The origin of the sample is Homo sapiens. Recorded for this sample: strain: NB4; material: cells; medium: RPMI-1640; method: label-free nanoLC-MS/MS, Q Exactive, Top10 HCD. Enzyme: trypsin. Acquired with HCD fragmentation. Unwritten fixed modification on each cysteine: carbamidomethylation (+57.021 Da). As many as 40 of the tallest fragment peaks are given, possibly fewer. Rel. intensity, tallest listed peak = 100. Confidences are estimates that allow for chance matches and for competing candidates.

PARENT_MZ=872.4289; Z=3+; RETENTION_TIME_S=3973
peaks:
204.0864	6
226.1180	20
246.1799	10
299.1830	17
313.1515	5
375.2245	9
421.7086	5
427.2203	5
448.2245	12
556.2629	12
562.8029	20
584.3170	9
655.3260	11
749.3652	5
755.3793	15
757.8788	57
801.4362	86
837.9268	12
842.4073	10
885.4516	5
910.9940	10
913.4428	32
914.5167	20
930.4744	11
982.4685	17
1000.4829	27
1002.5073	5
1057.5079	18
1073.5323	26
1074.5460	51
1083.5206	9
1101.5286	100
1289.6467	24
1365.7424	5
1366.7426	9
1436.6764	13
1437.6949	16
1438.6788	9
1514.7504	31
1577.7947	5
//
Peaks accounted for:
246.18: y2 +VK
375.22: y3 +E
801.44: y7
914.52: y8 +L
1074.55: y9 +C
1289.65: y11 +SQ
1514.75: y13 +PQ
757.88: y13^2+
299.18: b2 +[Carbamyl]-VR
584.32: b5 +PST
755.38: b7 +GN
842.41: b8 +S
421.71: b8^2+
913.44: b9 +A
1000.48: b10 +S
1101.53: b11 +T
1057.51: y9-NH3
749.37: y13-NH3^2+
448.22: b9-H2O^2+
982.47: b10-H2O
1083.52: b11-H2O
885.45: a9
1073.53: a11
226.12: PQ internal
313.15: PQS internal
427.22: LPSE internal
556.26: PSEIE internal
655.33: PSEIEV internal
First choice: [Carbamyl]-VRPSTGNSASTPQSQCLPSEIEVK
Match confidence: confident, 99%
Runners-up: -
Chemical formula: C107H179N33O41S